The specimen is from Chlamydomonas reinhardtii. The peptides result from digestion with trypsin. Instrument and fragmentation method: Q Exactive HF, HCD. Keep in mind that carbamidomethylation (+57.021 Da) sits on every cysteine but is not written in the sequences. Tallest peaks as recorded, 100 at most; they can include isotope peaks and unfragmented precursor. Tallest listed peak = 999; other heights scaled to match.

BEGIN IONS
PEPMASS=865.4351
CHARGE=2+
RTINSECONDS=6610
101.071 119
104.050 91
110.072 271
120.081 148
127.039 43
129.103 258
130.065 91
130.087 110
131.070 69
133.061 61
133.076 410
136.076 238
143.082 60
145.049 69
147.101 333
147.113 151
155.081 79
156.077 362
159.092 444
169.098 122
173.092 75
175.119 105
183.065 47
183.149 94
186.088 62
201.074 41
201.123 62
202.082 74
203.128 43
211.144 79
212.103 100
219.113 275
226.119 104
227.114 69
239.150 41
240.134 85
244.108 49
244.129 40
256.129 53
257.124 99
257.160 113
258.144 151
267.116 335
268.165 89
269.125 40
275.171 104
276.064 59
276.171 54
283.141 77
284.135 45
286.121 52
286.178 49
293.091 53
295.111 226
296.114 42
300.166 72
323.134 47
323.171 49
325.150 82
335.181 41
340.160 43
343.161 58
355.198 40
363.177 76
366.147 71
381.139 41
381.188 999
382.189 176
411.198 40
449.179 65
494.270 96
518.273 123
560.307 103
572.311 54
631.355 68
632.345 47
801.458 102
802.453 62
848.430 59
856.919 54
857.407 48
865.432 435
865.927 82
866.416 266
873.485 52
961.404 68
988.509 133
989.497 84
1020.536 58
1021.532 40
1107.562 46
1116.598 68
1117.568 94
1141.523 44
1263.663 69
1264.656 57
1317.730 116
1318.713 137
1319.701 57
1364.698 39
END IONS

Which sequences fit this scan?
{"YMATFKDEILGWQK": "99%"}

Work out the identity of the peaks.
101.071 [immonium Q], 104.050 [immonium M], 120.081 [immonium F], 129.103 [y1-H2O], 130.087 [y1-NH3], 136.076 [immonium Y], 147.113 [y1], 159.092 [immonium W], 257.160 [y2-H2O], 258.144 [y2-NH3], 267.116 [a2], 275.171 [y2], 295.111 [b2], 296.114 [b2 isotope], 366.147 [b3], 449.179 [b4-H2O], 518.273 [y4], 631.355 [y5], 632.345 [y10++], 856.919 [precursor-NH3++], 865.432 [precursor++], 865.927 [precursor++ isotope], 873.485 [y7], 988.509 [y8], 1116.598 [y9], 1263.663 [y10], 1264.656 [y10 isotope], 1364.698 [y11]

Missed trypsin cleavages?
1, namely after K6.